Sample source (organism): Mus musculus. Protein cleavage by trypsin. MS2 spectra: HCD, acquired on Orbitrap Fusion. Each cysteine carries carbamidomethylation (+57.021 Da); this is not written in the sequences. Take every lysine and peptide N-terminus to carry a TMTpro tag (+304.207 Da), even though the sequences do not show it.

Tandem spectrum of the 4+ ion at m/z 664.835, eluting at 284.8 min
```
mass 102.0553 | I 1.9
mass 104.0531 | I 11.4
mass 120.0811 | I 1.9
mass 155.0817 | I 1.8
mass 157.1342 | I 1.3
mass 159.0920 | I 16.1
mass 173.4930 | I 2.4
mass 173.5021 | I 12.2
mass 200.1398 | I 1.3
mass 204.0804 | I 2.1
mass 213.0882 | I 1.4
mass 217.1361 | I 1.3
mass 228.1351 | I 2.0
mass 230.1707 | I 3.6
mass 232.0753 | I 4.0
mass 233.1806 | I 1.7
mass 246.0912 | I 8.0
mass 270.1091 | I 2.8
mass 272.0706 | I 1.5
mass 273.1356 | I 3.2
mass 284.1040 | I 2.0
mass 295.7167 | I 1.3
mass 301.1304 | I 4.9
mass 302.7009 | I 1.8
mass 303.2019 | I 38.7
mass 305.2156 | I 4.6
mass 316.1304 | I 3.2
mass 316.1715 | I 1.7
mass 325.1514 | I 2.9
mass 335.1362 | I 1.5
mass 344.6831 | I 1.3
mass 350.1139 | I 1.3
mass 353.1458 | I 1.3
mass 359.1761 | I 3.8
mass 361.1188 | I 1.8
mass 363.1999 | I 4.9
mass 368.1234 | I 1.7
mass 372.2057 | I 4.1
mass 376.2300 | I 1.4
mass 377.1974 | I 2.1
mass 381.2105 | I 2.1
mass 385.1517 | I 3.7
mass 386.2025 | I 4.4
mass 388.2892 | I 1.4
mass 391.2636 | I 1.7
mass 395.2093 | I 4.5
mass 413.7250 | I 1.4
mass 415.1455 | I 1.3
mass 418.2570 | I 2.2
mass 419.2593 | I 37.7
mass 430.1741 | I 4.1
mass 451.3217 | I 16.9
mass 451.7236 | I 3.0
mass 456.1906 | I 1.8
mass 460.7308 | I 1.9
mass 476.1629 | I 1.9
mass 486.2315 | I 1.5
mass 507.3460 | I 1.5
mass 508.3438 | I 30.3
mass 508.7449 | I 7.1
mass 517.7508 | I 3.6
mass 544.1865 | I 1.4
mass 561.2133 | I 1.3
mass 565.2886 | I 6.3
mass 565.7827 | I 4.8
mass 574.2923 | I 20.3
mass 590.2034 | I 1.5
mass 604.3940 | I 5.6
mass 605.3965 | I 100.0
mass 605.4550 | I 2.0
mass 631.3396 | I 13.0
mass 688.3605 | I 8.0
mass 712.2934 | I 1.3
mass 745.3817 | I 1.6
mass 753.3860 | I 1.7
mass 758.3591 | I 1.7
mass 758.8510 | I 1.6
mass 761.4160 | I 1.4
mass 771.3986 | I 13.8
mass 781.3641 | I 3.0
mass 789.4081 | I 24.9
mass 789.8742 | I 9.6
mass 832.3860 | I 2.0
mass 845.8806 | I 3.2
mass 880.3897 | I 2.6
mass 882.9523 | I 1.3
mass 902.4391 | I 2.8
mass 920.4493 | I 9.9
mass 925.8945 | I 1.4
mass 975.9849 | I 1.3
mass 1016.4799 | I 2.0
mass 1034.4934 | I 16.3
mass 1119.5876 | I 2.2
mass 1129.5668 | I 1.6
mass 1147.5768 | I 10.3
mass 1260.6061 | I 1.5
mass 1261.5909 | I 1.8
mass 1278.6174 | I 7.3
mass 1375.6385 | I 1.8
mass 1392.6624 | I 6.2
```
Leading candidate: NPDGTMNLMNWECAIPGK
Reliability: high
PTMs: only the fixed ones; Molecular formula: C102[13C]14H184N26[15N]4O34S3; Explained intensity: 72%; Protein's organism: Mus musculus
Fragment matches: 102.0553 imm(E) | 104.0531 imm(M) | 155.0817 internal-PG | 159.0920 imm(W) | 200.1398 internal-NL-CO | 204.0804 internal-CA-CO | 213.0882 internal-PD | 228.1351 internal-NL | 232.0753 internal-CA | 246.0912 internal-MN | 270.1091 internal-PDG | 273.1356 internal-NW-CO | 301.1304 internal-NW | 303.2019 y3++ | 305.2156 cleaved tag | 316.1304 internal-WE | 359.1761 internal-MNL | 361.1188 internal-ECA | 391.2636 a1 | 419.2593 b1 | 430.1741 internal-NWE | 451.3217 y1 | 476.1629 internal-WEC | 508.3438 y2 | 561.2133 internal-MNWE | 590.2034 internal-NWEC | 605.3965 y3 | 631.3396 b3 | 688.3605 b4 | 761.4160 a5 | 771.3986 b5-H2O | 789.4081 b5 | 902.4391 b6-H2O | 920.4493 b6 | 975.9849 y14-H2O++ | 1016.4799 b7-H2O | 1034.4934 b7 | 1119.5876 a8 | 1129.5668 b8-H2O | 1147.5768 b8 | 1260.6061 b9-H2O | 1261.5909 b9-NH3 | 1278.6174 b9 | 1375.6385 b10-NH3 | 1392.6624 b10